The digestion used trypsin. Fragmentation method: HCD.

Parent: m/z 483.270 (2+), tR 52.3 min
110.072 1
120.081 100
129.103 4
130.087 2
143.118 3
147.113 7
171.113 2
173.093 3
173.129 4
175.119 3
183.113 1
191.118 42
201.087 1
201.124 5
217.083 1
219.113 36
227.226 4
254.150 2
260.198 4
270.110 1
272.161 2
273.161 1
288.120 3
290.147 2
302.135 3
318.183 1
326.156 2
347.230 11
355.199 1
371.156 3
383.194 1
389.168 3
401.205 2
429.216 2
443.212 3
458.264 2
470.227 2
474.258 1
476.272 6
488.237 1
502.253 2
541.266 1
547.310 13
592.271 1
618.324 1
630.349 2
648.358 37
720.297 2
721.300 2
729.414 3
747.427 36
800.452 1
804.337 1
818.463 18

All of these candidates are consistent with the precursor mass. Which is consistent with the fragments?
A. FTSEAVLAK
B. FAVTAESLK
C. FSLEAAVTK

FAVTAESLK, listed as B. The matched b and y ions number 2 for A, 10 for B and 3 for C.

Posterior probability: 99%
Peak annotations: {"120.081": "immonium F", "191.118": "a2", "648.358": "y6", "219.113": "b2", "747.427": "y7", "818.463": "y8", "547.310": "y5", "347.230": "y3", "147.113": "y1", "476.272": "y4", "201.124": "VT internal", "260.198": "y2", "129.103": "y1-18", "173.129": "VT-28 internal", "143.118": "AV-28 internal", "389.168": "TAES internal", "302.135": "TAE internal", "729.414": "y7-18", "173.093": "TA internal", "288.120": "AES internal", "130.087": "y1-17", "254.150": "AVT-18 internal", "630.349": "y6-18", "458.264": "y4-18", "272.161": "AVT internal", "171.113": "AV internal", "401.205": "VTAE internal", "800.452": "y8-18", "201.087": "AE internal", "318.183": "b3", "217.083": "ES internal", "183.113": "VT-18 internal", "270.110": "AES-18 internal"}